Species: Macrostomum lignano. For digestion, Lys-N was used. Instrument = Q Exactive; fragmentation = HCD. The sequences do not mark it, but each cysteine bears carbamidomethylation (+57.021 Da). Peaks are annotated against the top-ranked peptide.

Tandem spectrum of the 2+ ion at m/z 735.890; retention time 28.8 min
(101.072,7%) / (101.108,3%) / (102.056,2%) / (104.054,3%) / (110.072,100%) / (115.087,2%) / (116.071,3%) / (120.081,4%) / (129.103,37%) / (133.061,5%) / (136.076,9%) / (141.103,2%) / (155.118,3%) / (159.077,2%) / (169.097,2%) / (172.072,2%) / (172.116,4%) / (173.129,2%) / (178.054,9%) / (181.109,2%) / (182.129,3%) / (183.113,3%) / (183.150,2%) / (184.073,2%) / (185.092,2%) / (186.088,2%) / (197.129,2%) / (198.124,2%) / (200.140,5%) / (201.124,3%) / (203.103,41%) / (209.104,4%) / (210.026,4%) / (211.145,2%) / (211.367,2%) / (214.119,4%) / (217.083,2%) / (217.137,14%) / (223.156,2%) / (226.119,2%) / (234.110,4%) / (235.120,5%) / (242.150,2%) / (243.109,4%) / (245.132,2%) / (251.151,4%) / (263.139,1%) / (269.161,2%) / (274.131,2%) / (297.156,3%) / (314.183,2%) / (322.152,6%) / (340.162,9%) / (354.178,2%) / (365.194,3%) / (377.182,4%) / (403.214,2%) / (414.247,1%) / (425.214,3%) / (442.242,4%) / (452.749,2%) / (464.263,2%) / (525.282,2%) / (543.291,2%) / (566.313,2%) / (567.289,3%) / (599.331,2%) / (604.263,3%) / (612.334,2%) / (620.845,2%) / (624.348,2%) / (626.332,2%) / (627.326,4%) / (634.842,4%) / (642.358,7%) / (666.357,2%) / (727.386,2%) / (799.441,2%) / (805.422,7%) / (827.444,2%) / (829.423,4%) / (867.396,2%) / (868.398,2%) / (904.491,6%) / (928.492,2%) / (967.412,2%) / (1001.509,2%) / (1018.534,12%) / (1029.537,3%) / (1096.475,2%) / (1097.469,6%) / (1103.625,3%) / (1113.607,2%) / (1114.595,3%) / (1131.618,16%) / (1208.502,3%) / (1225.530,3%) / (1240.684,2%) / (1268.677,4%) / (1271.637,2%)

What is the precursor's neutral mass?
1469.765 Da, found by subtracting 1.00728 from the m/z and multiplying the difference by 2.

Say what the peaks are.
203.103 (y2), 340.162 (y3), 567.289 (y5), 666.357 (y6), 829.423 (y7), 928.492 (y8), 1029.537 (y9), 1271.637 (y12), 200.140 (b2), 314.183 (b3), 442.242 (b5), 543.291 (b6), 642.358 (b7), 805.422 (b8), 403.214 (b8²⁺), 904.491 (b9), 452.749 (b9²⁺), 1018.534 (b10), 1131.618 (b11), 566.313 (b11²⁺), 1268.677 (b12), 634.842 (b12²⁺), 185.092 (y2-H2O), 322.152 (y3-H2O), 182.129 (b2-H2O), 183.113 (b2-NH3), 297.156 (b3-NH3), 354.178 (b4-NH3), 425.214 (b5-NH3), 525.282 (b6-H2O), 624.348 (b7-H2O), 1001.509 (b10-NH3), 1113.607 (b11-H2O), 1114.595 (b11-NH3), 626.332 (b12-NH3²⁺), 101.108 (a1), 414.247 (a5), 1103.625 (a11), 1240.684 (a12), 172.072 (internal-NG), 173.129 (internal-TV-CO), 186.088 (internal-AN), 201.124 (internal-TV), 214.119 (internal-VN), 223.156 (internal-LH-CO), 235.120 (internal-HP), 243.109 (internal-ANG), 251.151 (internal-LH), 263.139 (internal-VY), 365.194 (internal-NLH), 377.182 (internal-YVN), 464.263 (internal-VNLH), 110.072 (imm. H), 136.076 (imm. Y)

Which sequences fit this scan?
KANGATVYVNLHPS - firm

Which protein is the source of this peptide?
KOW domain-containing protein (A0A1I8GE18), residues 89 to 102; number of other genes with the same peptide: 10.

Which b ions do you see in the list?
b2, b3, b5, b6, b7, b8, b9, b10, b11 and b12.